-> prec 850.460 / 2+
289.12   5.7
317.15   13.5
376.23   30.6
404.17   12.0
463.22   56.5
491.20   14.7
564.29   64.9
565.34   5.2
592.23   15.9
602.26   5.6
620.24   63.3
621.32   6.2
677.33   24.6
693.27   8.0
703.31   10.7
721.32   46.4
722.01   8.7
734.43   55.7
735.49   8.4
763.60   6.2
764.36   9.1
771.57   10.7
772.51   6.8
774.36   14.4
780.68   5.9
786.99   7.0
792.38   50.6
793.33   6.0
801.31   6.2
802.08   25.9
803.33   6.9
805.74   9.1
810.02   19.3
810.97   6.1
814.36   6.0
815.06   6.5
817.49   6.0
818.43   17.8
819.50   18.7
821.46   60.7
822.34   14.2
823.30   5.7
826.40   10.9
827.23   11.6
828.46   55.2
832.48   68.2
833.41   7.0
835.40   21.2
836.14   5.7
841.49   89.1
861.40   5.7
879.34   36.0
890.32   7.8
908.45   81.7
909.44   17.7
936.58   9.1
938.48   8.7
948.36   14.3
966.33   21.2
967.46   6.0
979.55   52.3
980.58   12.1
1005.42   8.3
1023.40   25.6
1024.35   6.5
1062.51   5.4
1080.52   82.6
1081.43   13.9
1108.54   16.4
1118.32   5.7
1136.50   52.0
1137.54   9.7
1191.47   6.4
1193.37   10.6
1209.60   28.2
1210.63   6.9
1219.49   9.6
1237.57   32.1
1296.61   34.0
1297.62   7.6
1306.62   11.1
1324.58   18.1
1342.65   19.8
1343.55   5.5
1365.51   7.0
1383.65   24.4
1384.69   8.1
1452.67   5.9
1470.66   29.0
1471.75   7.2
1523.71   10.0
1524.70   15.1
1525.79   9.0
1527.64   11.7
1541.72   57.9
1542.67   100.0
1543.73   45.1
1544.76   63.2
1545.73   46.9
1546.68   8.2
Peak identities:
m/z 564.29: y3 +TSK[TMT6plex]
m/z 677.33: y4 +L
m/z 734.43: y5 +G
m/z 821.46: y6 +S
m/z 908.45: y7 +S
m/z 979.55: y8 +A
m/z 1080.52: y9 +T
m/z 1209.60: y10 +E
m/z 1296.61: y11 +S
m/z 1383.65: y12 +S
m/z 317.15: b1 +[TMT6plex]-S
m/z 404.17: b2 +S
m/z 491.20: b3 +S
m/z 620.24: b4 +E
m/z 721.32: b5 +T
m/z 792.38: b6 +A
m/z 879.34: b7 +S
m/z 966.33: b8 +S
m/z 1023.40: b9 +G
m/z 1136.50: b10 +L
m/z 1237.57: b11 +T
m/z 1324.58: b12 +S
m/z 1062.51: y9-18
m/z 602.26: b4-18
m/z 703.31: b5-18
m/z 774.36: b6-18
m/z 861.40: b7-18
m/z 948.36: b8-18
m/z 1005.42: b9-18
m/z 1219.49: b11-18
m/z 1306.62: b12-18
m/z 289.12: a1
m/z 592.23: a4
m/z 693.27: a5
m/z 764.36: a6
m/z 1108.54: a10
m/z 376.23: y1 or a2
m/z 463.22: y2 or a3
m/z 841.49: precursor-18^2
m/z 565.34: y3 isotope
m/z 621.32: b4 isotope
m/z 735.49: y5 isotope
m/z 793.33: b6 isotope
m/z 822.34: y6 isotope
m/z 909.44: y7 isotope
m/z 967.46: b8 isotope
m/z 980.58: y8 isotope
m/z 1024.35: b9 isotope
m/z 1081.43: y9 isotope
m/z 1137.54: b10 isotope
m/z 1210.63: y10 isotope
m/z 1297.62: y11 isotope
m/z 1384.69: y12 isotope
Top hit: [TMT6plex]-SSSETASSGLTSK[TMT6plex]
Match probability: 99%
Alternative assignments: none close
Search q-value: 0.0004
Source protein: CDKN2A-interacting protein (Cdkn2aip, Q8BI72)
Location: 304-316
Protein's organism: Mus musculus
Order not shown by the fragments: none

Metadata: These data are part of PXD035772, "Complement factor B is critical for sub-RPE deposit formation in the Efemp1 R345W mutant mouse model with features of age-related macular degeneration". The material is from Mus musculus. The digest was prepared with trypsin. Peptides were fragmented with CID and the spectra were recorded on Orbitrap Fusion Lumos. Fragment tolerance: 0.5 m/z.